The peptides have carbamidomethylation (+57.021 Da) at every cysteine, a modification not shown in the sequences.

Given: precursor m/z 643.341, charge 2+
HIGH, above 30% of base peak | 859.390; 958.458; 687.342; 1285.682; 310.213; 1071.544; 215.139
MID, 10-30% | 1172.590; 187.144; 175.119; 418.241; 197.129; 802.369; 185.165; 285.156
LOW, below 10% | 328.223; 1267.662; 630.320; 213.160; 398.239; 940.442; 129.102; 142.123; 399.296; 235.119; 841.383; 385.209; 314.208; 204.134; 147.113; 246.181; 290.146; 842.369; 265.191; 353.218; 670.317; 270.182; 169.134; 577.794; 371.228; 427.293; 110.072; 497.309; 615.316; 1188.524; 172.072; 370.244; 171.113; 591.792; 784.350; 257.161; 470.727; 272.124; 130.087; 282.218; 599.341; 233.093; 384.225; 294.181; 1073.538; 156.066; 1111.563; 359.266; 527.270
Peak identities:
mz,ion
859.390,y_8
958.458,y_9
687.342,y_6
1285.682,parent
310.213,b_3-H2O
1071.544,y_10
215.139,b_2
1172.590,y_11
187.144,a_2
175.119,y_1
418.241,y_3
197.129,b_2-H2O
802.369,y_7
185.165,internal-IV-CO
328.223,b_3
630.320,y_5
213.160,internal-IV
940.442,y_9-H2O
399.296,a_4
841.383,y_8-H2O
385.209,internal-IVGD
314.208,internal-TIV
290.146,y_2
842.369,y_8-NH3
670.317,y_6-NH3
270.182,internal-IVG
577.794,y_11-H2O 2+
371.228,internal-TIVG
427.293,b_4
470.727,y_9-H2O 2+
272.124,internal-VGD
599.341,b_6
1111.563,b_11
527.270,y_10-H2O 2+
Possible peptides:
1. LTIVGDGPDKDR (prob. 0.99)
Modifications: none
Elemental formula: C54H92N16O20
Calculated mass: 1284.6674 Da
Explained intensity: 89%
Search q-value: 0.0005
Measured neutral mass: 1284.667 Da

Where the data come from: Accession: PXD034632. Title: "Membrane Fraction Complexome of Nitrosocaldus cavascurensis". The biological material was derived from Candidatus Nitrosocaldus cavascurensis. Conditions of this sample: material: cell membrane fraction; medium: freshwater medium with 1 mM ammonium chloride and 1 mM pyruvate; setting: bioreactor batch culture at 68 °C, pH 7.0; extract: n-dodecyl-beta-D-maltoside solubilized membrane proteins, blue-native PAGE gel bands. Enzymatic digestion was performed using trypsin. The experiment used Q Exactive HF as its mass spectrometer. Multiply charged fragments may be listed at their singly charged m/z, since the data were charge-deconvoluted.